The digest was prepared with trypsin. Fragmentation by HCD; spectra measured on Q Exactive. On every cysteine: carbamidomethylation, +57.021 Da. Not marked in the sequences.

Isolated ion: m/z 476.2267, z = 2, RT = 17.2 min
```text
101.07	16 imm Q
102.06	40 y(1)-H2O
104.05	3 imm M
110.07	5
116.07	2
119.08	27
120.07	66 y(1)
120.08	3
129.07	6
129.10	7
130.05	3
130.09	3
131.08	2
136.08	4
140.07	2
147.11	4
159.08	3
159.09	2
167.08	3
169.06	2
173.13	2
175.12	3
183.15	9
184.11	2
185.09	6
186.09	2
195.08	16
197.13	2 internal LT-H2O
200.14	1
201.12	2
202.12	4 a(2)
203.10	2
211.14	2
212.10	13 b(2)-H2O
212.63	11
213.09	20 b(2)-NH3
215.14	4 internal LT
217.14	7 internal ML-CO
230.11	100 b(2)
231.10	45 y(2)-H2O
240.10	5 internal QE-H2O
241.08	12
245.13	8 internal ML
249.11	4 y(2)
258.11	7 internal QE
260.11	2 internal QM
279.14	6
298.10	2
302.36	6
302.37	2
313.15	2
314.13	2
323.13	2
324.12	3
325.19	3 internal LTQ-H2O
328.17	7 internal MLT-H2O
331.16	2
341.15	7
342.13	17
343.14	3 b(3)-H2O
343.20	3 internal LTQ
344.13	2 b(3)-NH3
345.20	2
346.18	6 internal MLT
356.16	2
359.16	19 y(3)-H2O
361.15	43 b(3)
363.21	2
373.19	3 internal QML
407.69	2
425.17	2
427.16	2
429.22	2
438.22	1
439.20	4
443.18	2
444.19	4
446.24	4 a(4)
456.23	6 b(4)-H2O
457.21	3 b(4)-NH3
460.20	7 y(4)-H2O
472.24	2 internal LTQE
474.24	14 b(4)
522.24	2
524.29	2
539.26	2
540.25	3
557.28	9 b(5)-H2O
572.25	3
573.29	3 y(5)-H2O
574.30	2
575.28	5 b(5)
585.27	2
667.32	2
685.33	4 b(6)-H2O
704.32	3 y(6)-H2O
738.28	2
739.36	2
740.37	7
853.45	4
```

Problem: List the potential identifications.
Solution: TQMLTQET
Match probability: 0.99

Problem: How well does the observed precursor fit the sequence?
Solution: Theoretical m/z 476.2262; mass error +1.0 ppm.

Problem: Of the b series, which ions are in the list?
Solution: b2, b3, b4 and b5.

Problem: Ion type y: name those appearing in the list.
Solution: y1 and y2.

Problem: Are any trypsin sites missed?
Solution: Zero.